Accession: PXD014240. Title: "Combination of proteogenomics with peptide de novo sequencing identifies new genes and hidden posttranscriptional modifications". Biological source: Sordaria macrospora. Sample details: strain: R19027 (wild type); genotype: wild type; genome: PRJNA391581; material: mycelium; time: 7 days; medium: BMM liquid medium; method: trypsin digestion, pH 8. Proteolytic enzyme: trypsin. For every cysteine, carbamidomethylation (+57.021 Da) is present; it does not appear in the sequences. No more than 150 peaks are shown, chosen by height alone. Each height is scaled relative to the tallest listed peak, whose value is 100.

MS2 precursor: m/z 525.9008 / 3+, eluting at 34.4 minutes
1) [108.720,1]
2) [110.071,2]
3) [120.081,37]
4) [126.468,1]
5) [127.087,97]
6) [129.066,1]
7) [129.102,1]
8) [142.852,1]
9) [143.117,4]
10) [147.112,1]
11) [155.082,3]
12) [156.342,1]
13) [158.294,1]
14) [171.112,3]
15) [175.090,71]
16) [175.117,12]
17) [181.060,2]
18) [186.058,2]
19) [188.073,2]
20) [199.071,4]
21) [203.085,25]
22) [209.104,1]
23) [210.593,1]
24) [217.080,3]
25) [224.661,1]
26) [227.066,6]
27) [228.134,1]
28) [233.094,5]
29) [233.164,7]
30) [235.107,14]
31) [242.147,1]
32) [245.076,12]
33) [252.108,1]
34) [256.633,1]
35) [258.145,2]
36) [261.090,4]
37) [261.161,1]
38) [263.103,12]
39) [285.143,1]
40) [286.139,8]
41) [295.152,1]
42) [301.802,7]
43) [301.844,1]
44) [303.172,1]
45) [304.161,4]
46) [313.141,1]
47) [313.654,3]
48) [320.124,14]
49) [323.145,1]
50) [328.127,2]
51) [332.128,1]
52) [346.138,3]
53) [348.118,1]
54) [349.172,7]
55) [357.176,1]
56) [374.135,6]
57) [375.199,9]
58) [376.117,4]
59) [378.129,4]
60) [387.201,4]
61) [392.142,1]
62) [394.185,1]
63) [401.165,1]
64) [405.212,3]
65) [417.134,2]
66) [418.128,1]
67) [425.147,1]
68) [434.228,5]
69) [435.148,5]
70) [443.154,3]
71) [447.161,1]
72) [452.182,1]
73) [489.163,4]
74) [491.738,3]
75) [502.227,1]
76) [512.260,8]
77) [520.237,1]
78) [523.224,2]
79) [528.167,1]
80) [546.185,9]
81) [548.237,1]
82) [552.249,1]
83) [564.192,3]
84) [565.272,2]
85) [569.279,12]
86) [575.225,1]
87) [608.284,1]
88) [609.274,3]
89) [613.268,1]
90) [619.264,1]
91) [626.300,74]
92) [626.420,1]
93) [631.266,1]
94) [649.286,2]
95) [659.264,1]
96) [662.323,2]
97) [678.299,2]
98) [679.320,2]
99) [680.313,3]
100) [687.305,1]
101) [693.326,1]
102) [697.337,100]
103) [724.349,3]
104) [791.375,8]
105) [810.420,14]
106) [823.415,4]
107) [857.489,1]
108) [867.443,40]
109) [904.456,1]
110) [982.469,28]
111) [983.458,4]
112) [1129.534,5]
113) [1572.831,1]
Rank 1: AMEDFN[Deamidated]GLAGGHAER, probability 99%
Mods: deamidation on N6
Chemical formula: C65H98N20O24S
Cleavages seen: 13 of 14
Taxon: Sordaria macrospora
Order not fixed by the main ion series: A1-M2
Ion assignments: 110.071 [imm(H)] | 120.081 [imm(F)] | 129.066 [int AG] | 143.117 [int GL-CO] | 171.112 [int GL] | 175.090 [a2] | 175.117 [y1] | 203.085 [b2] | 209.104 [int HA] | 217.080 [int ED-CO] | 227.066 [int ED-H2O] | 233.094 [int ME-CO] | 235.107 [int DF-CO] | 245.076 [int ED] | 252.108 [int GGH] | 256.633 [y4 2+] | 261.090 [int ME] | 263.103 [int DF] | 285.143 [y5 2+] | 286.139 [int N[Deamidated]GL] | 304.161 [y2] | 313.654 [y6 2+] | 320.124 [int FN[Deamidated]G] | 323.145 [int AGGH] | 332.128 [b3] | 349.172 [y7 2+] | 357.176 [int N[Deamidated]GLA] | 374.135 [int EDF-H2O] | 375.199 [y3] | 376.117 [int MED] | 378.129 [int DFN[Deamidated]] | 392.142 [int EDF] | 434.228 [y9 2+] | 435.148 [int DFN[Deamidated]G] | 491.738 [y10 2+] | 512.260 [y4] | 552.249 [y5-NH3] | 565.272 [y11 2+] | 569.279 [y5] | 608.284 [y6-H2O] | 609.274 [y6-NH3] | 626.300 [y6] | 678.299 [y13-H2O 2+] | 679.320 [y7-H2O] | 680.313 [y7-NH3] | 687.305 [y13 2+] | 697.337 [y7] | 810.420 [y8] | 867.443 [y9] | 982.469 [y10] | 1129.534 [y11]